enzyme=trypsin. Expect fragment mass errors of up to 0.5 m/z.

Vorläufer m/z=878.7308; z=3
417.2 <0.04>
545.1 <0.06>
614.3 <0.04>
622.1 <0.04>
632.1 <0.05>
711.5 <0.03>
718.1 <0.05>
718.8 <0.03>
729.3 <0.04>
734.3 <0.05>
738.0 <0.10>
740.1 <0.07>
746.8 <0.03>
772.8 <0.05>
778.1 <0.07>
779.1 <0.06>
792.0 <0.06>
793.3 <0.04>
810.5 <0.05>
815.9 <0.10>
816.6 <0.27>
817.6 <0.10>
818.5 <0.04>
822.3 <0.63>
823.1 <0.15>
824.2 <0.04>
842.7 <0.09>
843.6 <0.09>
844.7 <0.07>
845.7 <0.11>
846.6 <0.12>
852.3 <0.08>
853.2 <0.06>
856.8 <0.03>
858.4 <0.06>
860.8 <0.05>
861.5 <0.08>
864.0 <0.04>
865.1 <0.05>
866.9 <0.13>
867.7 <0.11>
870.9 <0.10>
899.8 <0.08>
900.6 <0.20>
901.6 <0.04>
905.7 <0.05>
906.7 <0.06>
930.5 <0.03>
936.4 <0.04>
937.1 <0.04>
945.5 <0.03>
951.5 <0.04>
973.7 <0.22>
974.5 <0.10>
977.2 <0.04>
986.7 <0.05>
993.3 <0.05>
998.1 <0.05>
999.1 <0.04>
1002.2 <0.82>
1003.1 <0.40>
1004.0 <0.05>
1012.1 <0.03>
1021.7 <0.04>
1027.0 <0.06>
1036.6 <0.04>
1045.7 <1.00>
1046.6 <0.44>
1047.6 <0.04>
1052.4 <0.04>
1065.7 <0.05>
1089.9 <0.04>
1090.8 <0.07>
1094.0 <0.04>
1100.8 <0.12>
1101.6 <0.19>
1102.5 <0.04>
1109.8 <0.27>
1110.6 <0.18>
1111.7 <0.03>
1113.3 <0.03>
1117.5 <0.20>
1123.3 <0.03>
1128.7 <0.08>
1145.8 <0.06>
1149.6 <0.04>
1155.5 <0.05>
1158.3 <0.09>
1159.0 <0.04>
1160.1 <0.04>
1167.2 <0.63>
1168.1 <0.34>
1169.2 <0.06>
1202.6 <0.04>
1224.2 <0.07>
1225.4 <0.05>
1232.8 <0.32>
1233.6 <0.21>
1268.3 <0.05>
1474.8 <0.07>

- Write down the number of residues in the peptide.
  It has 24 residues.

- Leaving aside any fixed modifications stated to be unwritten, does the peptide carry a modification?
  None to report.

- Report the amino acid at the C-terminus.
  R (arginine).

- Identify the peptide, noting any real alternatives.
  1. VAMDQSGFDTFAEEIGATQDSMKR	99%

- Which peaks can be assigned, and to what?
  - y19^2, 1045.7
- y18^2, 1002.2
- y21^2, 1167.2
- y22^3, 822.3
- y22^2, 1232.8
- y20^2, 1109.8
- y17^2, 973.7
- y20-18^2 or b21^2, 1100.8
- y23^3, 845.7
- y15^2, 842.7
- y14^2, 792.0
- b5, 545.1
- y23^2, 1268.3
- b6, 632.1
- y8, 936.4
- b10, 1052.4
- b9, 951.5

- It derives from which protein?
  Ankyrin-2 (CGI_10019530, K1Q086), residues 1812 to 1835 (other genes whose proteins hold it: 1).